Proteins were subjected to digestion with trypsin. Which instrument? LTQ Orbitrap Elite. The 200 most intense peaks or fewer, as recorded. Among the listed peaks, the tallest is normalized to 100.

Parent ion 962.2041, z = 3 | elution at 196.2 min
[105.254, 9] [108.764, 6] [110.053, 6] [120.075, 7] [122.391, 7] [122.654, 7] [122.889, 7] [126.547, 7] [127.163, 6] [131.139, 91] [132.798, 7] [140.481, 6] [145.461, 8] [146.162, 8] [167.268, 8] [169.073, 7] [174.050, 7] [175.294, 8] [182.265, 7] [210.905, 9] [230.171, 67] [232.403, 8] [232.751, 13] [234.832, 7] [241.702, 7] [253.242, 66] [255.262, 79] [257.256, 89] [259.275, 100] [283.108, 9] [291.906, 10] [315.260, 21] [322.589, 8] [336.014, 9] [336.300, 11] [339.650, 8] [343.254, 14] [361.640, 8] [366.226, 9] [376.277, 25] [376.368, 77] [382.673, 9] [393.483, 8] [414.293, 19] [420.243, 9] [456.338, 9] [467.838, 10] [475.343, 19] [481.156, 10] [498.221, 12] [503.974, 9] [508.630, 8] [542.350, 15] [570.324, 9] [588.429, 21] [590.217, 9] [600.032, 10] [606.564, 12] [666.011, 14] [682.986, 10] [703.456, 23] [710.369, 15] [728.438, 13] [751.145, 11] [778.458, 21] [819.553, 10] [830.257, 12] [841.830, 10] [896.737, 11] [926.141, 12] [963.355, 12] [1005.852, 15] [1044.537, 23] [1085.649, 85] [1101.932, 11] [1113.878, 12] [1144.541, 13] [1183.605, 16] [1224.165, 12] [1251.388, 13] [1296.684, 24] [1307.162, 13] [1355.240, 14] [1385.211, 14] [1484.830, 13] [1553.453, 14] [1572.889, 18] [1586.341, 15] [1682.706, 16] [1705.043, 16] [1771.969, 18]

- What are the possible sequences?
  1) (+229.16)-IAQWNSDRLPIFEPGLDDIVK(+229.16) | 0.99

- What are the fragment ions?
  376.277 is y1, 475.343 is y2, 588.429 is y3, 703.456 is y4, 1085.649 is y8, 343.254 is b1, 414.293 is b2, 542.350 is b3, 728.438 is b4, 1044.537 is b7, 1183.605 is b8-NH3, 1296.684 is b9-NH3, 315.260 is a1, 498.221 is int. PGLDD, 230.171 is intact tag, 131.139 is tag reporter

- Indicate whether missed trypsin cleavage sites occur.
  The missed-cleavage count is 1, with no cut after R8.